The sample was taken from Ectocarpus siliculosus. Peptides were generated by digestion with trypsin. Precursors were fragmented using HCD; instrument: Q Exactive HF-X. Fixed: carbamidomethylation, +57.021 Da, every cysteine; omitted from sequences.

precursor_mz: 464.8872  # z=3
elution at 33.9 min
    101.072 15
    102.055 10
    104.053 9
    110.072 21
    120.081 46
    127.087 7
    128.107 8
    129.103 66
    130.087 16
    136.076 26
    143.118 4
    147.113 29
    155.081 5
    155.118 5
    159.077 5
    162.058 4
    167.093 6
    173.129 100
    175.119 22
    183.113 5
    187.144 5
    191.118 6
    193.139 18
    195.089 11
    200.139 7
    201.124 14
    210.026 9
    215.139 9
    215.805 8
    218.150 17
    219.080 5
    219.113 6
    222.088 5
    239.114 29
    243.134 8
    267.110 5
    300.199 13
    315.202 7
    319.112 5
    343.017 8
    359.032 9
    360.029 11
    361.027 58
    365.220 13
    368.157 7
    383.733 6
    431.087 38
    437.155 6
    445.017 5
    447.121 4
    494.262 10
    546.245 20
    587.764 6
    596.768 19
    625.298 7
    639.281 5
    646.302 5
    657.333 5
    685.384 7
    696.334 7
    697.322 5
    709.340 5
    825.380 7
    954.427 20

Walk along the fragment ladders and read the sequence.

Since the precursor at m/z 464.8872 has charge 3+, its neutral mass is 1391.640 Da.

Series: y; read from: C-terminus; start: water plus a proton (19.018):
y1 147.113: +128.095 = K
y2 218.150: +71.037 = A
y3 365.220: +147.070 = F
y4 494.262: +129.042 = E
y5 625.298: +131.036 = M
y6 696.334: +71.036 = A
y7 825.380: +129.046 = E
y8 954.427: +129.047 = E
Last y -> MH+ (whole peptide): 438.22 = an unresolved gap

b series, N-terminal residue first, counted from a proton (1.007):
b2 201.124: +200.117 = a mass that would fit L/I + S, or T + V
b(n) 697.322: +496.198 = an unresolved gap

From b 201.124, y 954.427 and the neutral mass: 238.10 = a mass that would fit H + T

Putting the steps together: [200.117][238.10]EEAMEFAK. This is not a full sequence.

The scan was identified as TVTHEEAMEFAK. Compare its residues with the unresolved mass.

200.117 = TV (calculated 200.116)
238.10 = TH (calculated 238.107)
Peptide mass: 1391.639 Da (calculated).

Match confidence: 99%
Assigned peaks: 102.055 [Imm-E], 104.053 [Imm-M], 110.072 [Imm-H], 120.081 [Imm-F], 129.103 [y1-H2O], 130.087 [y1-NH3], 147.113 [y1], 173.129 [a2], 183.113 [y3 2+], 191.118 [int(FA-CO)], 200.139 [y2-H2O], 201.124 [b2], 218.150 [y2], 219.113 [int(FA)], 239.114 [int(TH)], 267.110 [int(HE)], 365.220 [y3], 368.157 [int(THE)], 494.262 [y4], 546.245 [y9 2+], 587.764 [y10-H2O 2+], 596.768 [y10 2+], 625.298 [y5], 646.302 [y11 2+], 696.334 [y6], 697.322 [b6], 825.380 [y7], 954.427 [y8]